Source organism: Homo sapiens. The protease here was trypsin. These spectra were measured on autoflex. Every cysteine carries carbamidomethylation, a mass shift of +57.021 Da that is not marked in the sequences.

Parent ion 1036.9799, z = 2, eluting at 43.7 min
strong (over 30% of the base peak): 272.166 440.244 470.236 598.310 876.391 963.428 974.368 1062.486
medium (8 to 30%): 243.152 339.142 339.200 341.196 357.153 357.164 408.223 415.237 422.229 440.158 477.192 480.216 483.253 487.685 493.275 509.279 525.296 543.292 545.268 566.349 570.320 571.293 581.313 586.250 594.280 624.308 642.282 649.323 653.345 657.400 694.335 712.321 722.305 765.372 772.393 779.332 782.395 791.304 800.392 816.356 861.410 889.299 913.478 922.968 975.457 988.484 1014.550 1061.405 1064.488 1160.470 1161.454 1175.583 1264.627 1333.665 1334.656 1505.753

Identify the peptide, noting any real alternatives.
MPQLTASAIVSPHGDES(ph)PR (near certain)

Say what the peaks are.
974.368 -> y8+ | 1061.405 -> y9+ | 1160.470 -> y10+ | 357.164 -> b3+ | 470.236 -> b4+ | 571.293 -> b5+ | 800.392 -> b8+ | 913.478 -> b9+ | 1505.753 -> b15+ | 341.196 -> y3-H3PO4+ | 642.282 -> y6-H3PO4+ | 779.332 -> y7-H3PO4+ | 876.391 -> y8-H3PO4+ | 963.428 -> y9-H3PO4+ | 1062.486 -> y10-H3PO4+ | 1175.583 -> y11-H3PO4+ | 1333.665 -> y13-H3PO4+ | 339.142 -> b3-H2O+ | 624.308 -> b6-H2O+ | 712.321 -> b7-NH3+ | 782.395 -> b8-H2O+ | 543.292 -> a5+ | 339.200 -> internal PQL

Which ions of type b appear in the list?
b3, b4, b5, b8, b9 and b15.